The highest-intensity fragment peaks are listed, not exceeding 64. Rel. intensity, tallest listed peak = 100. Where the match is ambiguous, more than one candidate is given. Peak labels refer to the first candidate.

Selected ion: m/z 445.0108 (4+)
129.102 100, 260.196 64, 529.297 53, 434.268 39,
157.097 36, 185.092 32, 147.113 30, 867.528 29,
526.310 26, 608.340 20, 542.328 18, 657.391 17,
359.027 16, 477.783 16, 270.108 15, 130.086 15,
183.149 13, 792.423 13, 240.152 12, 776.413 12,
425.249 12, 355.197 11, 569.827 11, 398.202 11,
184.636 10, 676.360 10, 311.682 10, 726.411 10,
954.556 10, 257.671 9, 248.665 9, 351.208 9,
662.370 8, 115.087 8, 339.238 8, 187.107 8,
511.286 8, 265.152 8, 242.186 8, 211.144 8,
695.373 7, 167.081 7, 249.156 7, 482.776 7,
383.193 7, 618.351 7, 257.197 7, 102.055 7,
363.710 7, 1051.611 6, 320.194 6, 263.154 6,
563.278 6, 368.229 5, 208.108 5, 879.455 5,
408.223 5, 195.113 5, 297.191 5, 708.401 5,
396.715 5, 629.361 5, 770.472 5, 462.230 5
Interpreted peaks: 147.113 (y(1) +K), 260.196 (y(2) +I), 529.297 (y(5) +PGD), 265.152 (y(5) 2+), 657.391 (y(6) +K), 770.472 (y(7) +I), 867.528 (y(8) +P), 434.268 (y(8) 2+), 954.556 (y(9) +S), 477.783 (y(9) 2+), 1051.611 (y(10) +P), 526.310 (y(10) 2+), 351.208 (y(10) 3+), 569.827 (y(11) 2+ +S), 618.351 (y(12) 2+ +P), 257.197 (b(2) +KK), 129.102 (b(2) 2+), 542.328 (b(5) +GVE), 320.194 (b(6) 2+ +P), 726.411 (b(7) +S), 363.710 (b(7) 2+), 130.086 (y(1)-NH3), 242.186 (y(2)-H2O), 511.286 (y(5)-H2O), 297.191 (b(3)-NH3), 263.154 (b(5)-NH3 2+), 311.682 (b(6)-NH3 2+), 708.401 (b(7)-H2O), 355.197 (b(7)-NH3 2+), 157.097 (internal GV), 167.081 (internal PS-H2O), 183.149 (internal PI-CO), 185.092 (internal PS), 211.144 (internal PI), 270.108 (internal PGD), 339.238 (internal PIK), 383.193 (internal GVEP), 398.202 (internal KPGD), 608.340 (internal PIKPGD), 102.055 (immonium E)
Likeliest peptide: KKGVEPSPSPIKPGDIK
Reliability: 99%
Modified residues: none | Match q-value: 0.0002 | Neutral mass: 1776.014 Da | Stretches of unproven order: G3-E5, P13-D15

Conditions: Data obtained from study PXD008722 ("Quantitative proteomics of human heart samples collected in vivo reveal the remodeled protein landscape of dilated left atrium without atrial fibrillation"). Material from Homo sapiens was analysed. Recorded for this sample: material: right atrium biopsy; clinical group: mitral valve regurgitation; fraction: 8. The digest was prepared with trypsin. Which instrument and fragmentation? Q Exactive and HCD.